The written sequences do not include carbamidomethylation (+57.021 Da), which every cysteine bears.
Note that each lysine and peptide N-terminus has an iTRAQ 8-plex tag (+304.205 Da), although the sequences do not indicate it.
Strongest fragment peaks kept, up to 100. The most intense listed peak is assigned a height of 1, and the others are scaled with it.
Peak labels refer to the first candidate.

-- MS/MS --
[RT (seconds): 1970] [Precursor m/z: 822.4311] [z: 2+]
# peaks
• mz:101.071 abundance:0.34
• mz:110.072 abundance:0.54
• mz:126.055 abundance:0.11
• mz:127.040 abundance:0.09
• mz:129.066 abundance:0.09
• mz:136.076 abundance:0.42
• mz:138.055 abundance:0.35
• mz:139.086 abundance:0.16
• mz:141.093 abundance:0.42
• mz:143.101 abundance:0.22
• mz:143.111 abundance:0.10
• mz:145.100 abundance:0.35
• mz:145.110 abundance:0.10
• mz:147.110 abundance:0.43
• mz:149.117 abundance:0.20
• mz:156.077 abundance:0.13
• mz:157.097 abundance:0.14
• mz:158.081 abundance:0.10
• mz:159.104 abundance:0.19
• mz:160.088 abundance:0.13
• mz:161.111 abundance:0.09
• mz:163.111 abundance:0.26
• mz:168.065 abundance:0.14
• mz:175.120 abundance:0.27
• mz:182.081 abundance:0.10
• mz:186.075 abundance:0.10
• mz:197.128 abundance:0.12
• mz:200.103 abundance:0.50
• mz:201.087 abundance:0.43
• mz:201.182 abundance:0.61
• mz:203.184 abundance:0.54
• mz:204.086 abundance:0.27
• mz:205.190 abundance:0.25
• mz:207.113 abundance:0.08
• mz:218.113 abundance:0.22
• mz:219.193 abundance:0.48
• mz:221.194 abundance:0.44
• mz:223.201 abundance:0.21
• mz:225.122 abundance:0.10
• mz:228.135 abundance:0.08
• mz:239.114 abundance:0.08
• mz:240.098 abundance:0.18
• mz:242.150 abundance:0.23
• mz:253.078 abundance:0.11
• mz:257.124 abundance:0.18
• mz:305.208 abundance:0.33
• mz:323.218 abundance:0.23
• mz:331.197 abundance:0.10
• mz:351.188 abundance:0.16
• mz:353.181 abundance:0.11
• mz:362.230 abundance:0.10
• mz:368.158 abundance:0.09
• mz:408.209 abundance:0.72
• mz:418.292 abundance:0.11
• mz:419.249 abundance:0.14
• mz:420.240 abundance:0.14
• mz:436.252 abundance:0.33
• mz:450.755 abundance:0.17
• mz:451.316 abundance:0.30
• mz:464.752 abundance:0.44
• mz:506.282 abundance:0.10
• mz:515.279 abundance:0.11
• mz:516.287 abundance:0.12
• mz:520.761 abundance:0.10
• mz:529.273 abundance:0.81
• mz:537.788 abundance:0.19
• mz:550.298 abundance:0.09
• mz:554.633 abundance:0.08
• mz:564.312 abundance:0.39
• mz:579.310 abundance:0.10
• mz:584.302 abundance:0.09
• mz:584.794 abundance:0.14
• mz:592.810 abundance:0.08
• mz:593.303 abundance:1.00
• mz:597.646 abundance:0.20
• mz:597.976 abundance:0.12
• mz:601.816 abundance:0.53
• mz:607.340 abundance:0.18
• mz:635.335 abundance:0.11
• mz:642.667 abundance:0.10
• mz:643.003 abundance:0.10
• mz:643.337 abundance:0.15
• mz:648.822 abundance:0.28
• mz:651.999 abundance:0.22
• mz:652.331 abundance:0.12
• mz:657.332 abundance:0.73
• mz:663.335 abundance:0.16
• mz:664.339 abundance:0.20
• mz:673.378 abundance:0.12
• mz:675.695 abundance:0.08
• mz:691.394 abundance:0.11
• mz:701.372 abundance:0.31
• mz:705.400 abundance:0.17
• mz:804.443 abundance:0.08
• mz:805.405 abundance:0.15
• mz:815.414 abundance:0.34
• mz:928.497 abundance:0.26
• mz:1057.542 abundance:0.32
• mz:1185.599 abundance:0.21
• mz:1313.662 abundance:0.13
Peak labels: {"218.113": "y2 +QA", "331.197": "y3 +I", "436.252": "b1 +M", "564.312": "b2 +Q", "701.372": "b3 +H", "815.414": "b4 +N", "928.497": "b5 +L", "464.752": "b5++", "1057.542": "b6 +E", "529.273": "b6++", "1185.599": "b7 +Q", "593.303": "b7++", "1313.662": "b8 +Q", "657.332": "b8++", "200.103": "y2-H2O", "201.087": "y2-NH3", "520.761": "b6-NH3++", "584.302": "b7-H2O++", "584.794": "b7-NH3++", "648.822": "b8-NH3++", "673.378": "a3", "101.071": "imm Q", "110.072": "imm H"}
First choice: MQHNLEQQIQA
Chance of being right: 99%
Mods: only the fixed ones; Formula: C62[13C]7H114N21[15N]O22S; Mass error: +4.4 ppm; Matched intensity: 35%; Protein: Spectrin alpha chain (C7M84_018870, A0A3R7LUE4); Protein positions: 2246-2256; Measured neutral mass: 1642.848 Da

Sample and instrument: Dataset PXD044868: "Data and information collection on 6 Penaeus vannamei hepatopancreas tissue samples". Origin (species): Penaeus vannamei. The sample: material: hepatopancreas; treatment: white spot syndrome virus infection; time: 12 h post infection. Digested with trypsin. Instrument: Q Exactive HF.